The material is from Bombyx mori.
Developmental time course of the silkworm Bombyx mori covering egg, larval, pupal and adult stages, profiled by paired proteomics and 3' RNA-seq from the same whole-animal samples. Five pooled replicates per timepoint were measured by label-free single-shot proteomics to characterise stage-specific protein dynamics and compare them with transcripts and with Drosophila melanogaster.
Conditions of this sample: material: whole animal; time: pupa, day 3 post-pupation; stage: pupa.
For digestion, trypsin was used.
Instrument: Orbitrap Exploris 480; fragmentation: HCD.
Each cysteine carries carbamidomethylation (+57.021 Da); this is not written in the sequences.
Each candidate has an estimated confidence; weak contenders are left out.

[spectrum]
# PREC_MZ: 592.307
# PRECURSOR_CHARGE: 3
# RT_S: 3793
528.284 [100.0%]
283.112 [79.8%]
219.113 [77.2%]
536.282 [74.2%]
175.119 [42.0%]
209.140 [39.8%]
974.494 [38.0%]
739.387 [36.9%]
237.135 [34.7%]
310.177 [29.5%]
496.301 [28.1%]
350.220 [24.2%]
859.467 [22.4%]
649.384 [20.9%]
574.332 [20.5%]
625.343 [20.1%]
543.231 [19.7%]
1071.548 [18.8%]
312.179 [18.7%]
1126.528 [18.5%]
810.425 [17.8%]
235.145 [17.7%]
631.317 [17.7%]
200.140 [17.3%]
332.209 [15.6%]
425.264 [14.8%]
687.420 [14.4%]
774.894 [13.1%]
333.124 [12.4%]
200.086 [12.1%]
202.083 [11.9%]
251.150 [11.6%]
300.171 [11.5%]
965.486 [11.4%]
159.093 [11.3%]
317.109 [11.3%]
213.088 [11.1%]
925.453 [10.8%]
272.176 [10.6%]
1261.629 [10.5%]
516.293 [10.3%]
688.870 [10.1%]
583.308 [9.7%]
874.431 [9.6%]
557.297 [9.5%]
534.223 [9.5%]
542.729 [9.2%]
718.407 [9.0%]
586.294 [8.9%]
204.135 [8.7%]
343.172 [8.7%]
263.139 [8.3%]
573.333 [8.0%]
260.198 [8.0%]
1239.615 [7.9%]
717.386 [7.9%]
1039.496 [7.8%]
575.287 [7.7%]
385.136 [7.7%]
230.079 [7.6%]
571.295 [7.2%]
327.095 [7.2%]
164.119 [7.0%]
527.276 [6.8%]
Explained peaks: y1+ +R (175.12); y2+ +H (312.18); y3+ +I (425.26); y4+ +A (496.30); y5+ +E (625.34); y6+ +N (739.39); y7+ +A (810.43); y8+ +D (925.45); y9+ +N (1039.50); y10+ +S (1126.53); y11+ +L (1239.62); b2+ +HV (237.14); b3+ +I (350.22); b5+ +WL (649.38); b8+ +SND (965.49); b3-H2O+ (332.21); b6-H2O+ (718.41); a2+ (209.14); internal SND (317.11); immonium W (159.09)
Possible sequences: {"HVIWLSNDANEAIHR": "secure"}
Modifications: none
Chemical formula: C78H119N25O23
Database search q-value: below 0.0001
Observed mass: 1773.899 Da
Residues the ladder does not order: H1-V2
Likely also present: IPDGDLGTQLR (2+), giving y5+ (574.33); y6+ (687.42); y8+ (859.47); y9+ (974.49); y10+ (1071.55)